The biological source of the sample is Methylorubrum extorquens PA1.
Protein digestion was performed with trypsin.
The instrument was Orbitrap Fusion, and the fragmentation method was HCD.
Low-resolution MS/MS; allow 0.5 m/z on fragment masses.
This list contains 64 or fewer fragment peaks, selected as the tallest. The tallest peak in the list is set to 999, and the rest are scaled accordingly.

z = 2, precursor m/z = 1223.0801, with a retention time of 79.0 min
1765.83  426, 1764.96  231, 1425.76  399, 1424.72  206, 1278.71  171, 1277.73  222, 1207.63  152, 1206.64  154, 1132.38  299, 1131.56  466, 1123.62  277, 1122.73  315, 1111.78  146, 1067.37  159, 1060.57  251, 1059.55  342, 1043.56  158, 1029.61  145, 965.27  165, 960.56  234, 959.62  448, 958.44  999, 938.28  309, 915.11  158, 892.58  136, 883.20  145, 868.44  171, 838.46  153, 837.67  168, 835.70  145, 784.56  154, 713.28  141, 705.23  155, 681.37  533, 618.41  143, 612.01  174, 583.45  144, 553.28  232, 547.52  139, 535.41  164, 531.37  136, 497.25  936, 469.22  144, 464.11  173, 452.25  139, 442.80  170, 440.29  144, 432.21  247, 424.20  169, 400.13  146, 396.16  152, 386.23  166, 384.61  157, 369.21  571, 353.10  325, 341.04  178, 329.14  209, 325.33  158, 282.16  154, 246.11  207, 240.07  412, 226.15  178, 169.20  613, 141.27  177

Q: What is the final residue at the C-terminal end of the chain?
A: Arginine, symbol R.

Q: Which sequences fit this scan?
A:
* LAPAAEQPQDFAFTPENADWAR - very strong, 99%

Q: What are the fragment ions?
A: 246.11 = y2, 432.21 = y3, 547.52 = y4, 618.41 = y5, 958.44 = y8, 1059.55 = y9, 1206.64 = y10, 1277.73 = y11, 1424.72 = y12, 1764.96 = y15, 883.20 = y15²⁺, 282.16 = b3, 353.10 = b4, 424.20 = b5, 553.28 = b6, 681.37 = b7, 535.41 = b6-H2O, 325.33 = a4, 396.16 = a5, 959.62 = y8+i, 1060.57 = y9+i, 1278.71 = y11+i

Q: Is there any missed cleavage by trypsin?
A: None present.